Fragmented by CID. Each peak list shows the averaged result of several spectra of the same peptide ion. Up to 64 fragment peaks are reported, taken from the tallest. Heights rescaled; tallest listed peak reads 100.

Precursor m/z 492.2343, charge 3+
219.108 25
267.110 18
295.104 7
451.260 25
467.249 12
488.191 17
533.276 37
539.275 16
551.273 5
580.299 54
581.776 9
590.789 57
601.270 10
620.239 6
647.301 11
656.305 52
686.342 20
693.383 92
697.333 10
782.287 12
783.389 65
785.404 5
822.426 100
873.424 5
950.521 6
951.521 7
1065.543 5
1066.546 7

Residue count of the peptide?
Peptide length = 11 residues.

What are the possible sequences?
1) YMDDKELELYR - high

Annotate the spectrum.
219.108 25 n/a
267.110 18 a2
295.104 7 b2
451.260 25 y3
467.249 12 y7-NH3^2+
488.191 17 internal DDKE
533.276 37 y8^2+
539.275 16 n/a
551.273 5 n/a
580.299 54 y4
581.776 9 y9-H2O^2+
590.789 57 y9^2+
601.270 10 n/a
620.239 6 n/a
647.301 11 y10-H2O^2+
656.305 52 y10^2+
686.342 20 n/a
693.383 92 y5
697.333 10 n/a
782.287 12 b6
783.389 65 n/a
785.404 5 n/a
822.426 100 y6
873.424 5 n/a
950.521 6 y7
951.521 7 y7 isotope
1065.543 5 y8
1066.546 7 n/a

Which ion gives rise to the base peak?
The ion observed at m/z 822.426 is y6. It represents the last 6 residues (ELELYR), charge 1+.

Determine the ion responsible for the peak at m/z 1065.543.
m/z: 1065.543 | Ion: y8 | Description: the last 8 residues (DKELELYR), charge 1+

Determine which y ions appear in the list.
y3, y4, y5, y6, y7, y8, y9 and y10.